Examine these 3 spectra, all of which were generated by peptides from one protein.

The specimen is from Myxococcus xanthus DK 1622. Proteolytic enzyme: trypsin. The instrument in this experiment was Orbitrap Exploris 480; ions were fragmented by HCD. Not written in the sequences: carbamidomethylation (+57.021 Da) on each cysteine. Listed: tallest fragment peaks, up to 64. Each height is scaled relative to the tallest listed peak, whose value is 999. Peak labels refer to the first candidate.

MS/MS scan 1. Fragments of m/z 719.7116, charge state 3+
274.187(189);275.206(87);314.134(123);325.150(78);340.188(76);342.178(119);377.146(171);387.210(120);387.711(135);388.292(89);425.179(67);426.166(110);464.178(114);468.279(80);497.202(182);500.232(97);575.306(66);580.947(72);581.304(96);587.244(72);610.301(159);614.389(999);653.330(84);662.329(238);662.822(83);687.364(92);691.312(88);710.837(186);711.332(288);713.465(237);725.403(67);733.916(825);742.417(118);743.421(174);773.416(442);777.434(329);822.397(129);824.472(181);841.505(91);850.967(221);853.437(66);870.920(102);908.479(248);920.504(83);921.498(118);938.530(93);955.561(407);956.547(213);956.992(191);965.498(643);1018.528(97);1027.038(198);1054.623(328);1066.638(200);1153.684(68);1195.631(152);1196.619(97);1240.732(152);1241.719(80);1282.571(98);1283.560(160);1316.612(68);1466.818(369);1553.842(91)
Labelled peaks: y2 (275.206); y3 (388.292); y5 (614.389); y6 (713.465); y7 (841.505); y8 (955.561); y9 (1054.623); y10 (1153.684); y11 (1240.732); y13 (1466.818); y13++ (733.916); y14 (1553.842); y14++ (777.434); y15++ (850.967); y16++ (908.479); y17++ (965.498); b3 (342.178); b6 (691.312); b12 (1316.612); y7-NH3 (824.472); y8-NH3 (938.530); y13-NH3++ (725.403); y17-NH3++ (956.992); b3-NH3 (325.150); b5-NH3 (587.244); int(SPE) (314.134); int(PEL) (340.188); int(NDF) (377.146); int(NDFS) (464.178); int(PELK) (468.279)
Proposed sequence: NLNDFSPESVVNQVPELKK (confidence 99%)

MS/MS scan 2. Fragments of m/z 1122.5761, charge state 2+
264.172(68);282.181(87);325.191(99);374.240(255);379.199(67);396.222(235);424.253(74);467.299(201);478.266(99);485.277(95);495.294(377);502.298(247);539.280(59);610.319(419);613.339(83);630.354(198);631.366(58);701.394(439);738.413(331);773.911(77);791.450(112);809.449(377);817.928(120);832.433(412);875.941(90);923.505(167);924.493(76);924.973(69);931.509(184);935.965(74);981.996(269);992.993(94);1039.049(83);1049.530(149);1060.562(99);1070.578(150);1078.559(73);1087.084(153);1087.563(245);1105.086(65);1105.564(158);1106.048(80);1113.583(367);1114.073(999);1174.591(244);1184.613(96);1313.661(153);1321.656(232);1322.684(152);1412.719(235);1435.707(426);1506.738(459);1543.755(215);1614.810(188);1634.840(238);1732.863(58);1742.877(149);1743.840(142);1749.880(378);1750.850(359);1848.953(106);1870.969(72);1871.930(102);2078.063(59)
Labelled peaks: y3 (374.240); y4 (502.298); y5 (630.354); y6 (701.394); y7 (832.433); y8 (931.509); y9 (1060.562); y10 (1174.591); y11 (1321.656); y12 (1435.707); y13 (1506.738); y14 (1634.840); y14++ (817.928); y15 (1749.880); y16 (1848.953); y16++ (924.973); y17++ (981.996); y19++ (1087.084); b3 (282.181); b4 (396.222); b5 (495.294); b6 (610.319); b7 (738.413); b8 (809.449); b9 (923.505); b10 (1070.578); b11 (1184.613); b12 (1313.661); b13 (1412.719); b14 (1543.755); b15 (1614.810); b16 (1742.877); b17++ (935.965); b18++ (992.993); b19++ (1049.530); y4-NH3 (485.277); y5-NH3 (613.339); y15-NH3 (1732.863); y19-NH3++ (1078.559); b3-H2O (264.172); b4-NH3 (379.199); b5-NH3 (478.266); b8-H2O (791.450); a5 (467.299); p-H2O++ (1113.583); p-NH3++ (1114.073); int(PIN) (325.191)
Proposed sequence: APINVDKANFNEVMAQQNLK (confidence 99%)

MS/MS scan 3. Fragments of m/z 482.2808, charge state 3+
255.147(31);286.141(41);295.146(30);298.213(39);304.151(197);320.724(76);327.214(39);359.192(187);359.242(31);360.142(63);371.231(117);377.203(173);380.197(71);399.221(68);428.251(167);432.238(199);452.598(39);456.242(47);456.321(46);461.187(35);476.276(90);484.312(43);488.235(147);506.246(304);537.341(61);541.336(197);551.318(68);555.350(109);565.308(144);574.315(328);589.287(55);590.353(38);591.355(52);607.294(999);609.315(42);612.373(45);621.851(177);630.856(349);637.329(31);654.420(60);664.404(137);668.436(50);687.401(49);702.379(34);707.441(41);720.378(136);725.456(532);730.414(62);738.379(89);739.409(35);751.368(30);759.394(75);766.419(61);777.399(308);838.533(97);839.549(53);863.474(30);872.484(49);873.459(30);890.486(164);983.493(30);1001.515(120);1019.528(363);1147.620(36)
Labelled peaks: y3 (377.203); y4 (506.246); y5 (607.294); y5++ (304.151); y6 (720.378); y7 (777.399); y8 (890.486); y9 (1019.528); y10 (1147.620); y10++ (574.315); y11++ (630.856); y12++ (687.401); b3 (298.213); b5 (555.350); b6 (668.436); b7 (725.456); b8 (838.533); y3-H2O (359.192); y4-H2O (488.235); y5-H2O (589.287); y5-H2O++ (295.146); y7-H2O (759.394); y7-H2O++ (380.197); y8-NH3 (873.459); y9-H2O (1001.515); y10-H2O++ (565.308); y11-H2O++ (621.851); b5-H2O (537.341); b7-H2O (707.441); p-H2O+++ (476.276); int(TEE) (360.142); int(IKE) (371.231); int(KELG) (428.251); int(TEET) (461.187); int(LIKE) (484.312)
Proposed sequence: ALIKELGLTEETK (confidence 99%)

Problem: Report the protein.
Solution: Type VI secretion system-associated protein (MXAN_4807, Q1D305).

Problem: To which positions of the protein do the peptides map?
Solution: APINVDKANFNEVMAQQNLK (53-72), NLNDFSPESVVNQVPELKK (97-115), ALIKELGLTEETK (152-164).

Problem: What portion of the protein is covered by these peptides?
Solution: 52 of 164 residues; coverage 32%.